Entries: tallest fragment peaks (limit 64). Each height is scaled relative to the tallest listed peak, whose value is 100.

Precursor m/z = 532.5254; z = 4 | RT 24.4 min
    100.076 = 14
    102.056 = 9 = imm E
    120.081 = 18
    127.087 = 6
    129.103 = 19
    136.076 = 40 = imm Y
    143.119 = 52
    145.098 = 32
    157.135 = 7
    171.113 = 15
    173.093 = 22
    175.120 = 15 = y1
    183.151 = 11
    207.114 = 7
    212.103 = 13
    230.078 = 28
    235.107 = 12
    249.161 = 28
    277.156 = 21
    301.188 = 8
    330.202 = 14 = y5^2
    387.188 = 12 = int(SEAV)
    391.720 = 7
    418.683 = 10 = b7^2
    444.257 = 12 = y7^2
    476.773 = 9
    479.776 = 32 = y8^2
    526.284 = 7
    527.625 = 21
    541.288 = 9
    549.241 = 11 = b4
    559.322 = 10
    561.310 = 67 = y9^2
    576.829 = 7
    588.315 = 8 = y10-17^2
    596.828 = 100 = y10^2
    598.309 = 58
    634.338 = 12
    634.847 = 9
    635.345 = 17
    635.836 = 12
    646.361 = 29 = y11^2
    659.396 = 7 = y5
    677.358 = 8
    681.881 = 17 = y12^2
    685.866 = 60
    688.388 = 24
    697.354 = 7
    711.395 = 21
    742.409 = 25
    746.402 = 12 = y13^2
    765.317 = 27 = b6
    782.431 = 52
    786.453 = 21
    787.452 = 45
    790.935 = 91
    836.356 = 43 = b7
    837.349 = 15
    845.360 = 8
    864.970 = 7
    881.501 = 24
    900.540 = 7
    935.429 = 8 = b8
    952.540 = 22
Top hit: DRNYSEAVAYAIDKEARR
Match probability: 0.99
Mass error: +10.3 ppm; From protein: ATP-dependent zinc metalloprotease FtsH (ftsH, A0A8S0W6J9); Position in protein: 537-554; Neutral mass: 2126.072 Da
Probably mixed in: ATGVDSLAVAIGTAHGR/3 at m/z 532.63, with b2 = 173.093; y5 = 541.288; y6 = 598.309; y7 = 711.395; y8 = 782.431; y9 = 881.501; y10 = 952.540

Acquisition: Origin (species): Acididesulfobacillus acetoxydans. Experimental condition: strain: DSM 29876; material: cells; medium: anoxic basal medium with glycerol and yeast extract; time: mid-exponential phase; treatment: nitrate as electron acceptor (20 mM nitrate). Protease used: trypsin. Instrument and fragmentation method: Orbitrap Exploris 480, HCD.